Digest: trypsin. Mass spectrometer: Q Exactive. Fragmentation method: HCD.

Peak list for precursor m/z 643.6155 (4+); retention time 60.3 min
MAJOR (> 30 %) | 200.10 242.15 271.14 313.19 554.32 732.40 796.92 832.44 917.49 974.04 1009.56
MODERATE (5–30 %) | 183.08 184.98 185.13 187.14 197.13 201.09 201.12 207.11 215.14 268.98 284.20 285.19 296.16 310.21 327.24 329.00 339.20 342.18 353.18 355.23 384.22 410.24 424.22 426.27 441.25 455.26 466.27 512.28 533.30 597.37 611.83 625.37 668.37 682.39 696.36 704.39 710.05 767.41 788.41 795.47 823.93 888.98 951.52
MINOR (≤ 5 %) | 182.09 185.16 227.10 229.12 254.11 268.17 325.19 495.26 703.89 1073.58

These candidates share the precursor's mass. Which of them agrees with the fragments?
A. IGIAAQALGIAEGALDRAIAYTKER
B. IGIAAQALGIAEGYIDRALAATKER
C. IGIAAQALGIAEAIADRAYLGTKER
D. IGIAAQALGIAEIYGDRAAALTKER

Choice A (IGIAAQALGIAEGALDRAIAYTKER). Ion types: b and y; matched: 20 for A, 17 for B, 15 for C and 16 for D.

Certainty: 99%
Fragment matches:
183.08  int AE-H2O
185.13  int IA
200.10  int AQ
201.09  int AE
201.12  int LD-CO
229.12  int LD
242.15  int GIA
271.14  int AAQ
284.20  b3
313.19  int QAL
327.24  a4
342.18  int AAQA
355.23  b4
384.22  int IAAQ
426.27  b5
533.30  y4
597.37  a7
611.83  y10++
625.37  b7
668.37  y11++
696.36  y5
703.89  y12++
732.40  y13++
767.41  y6
788.41  y14-NH3++
795.47  b9
796.92  y14++
823.93  y15-NH3++
832.44  y15++
888.98  y16++
917.49  y17++
951.52  y8
974.04  y18++
1009.56  y19++
1073.58  y20++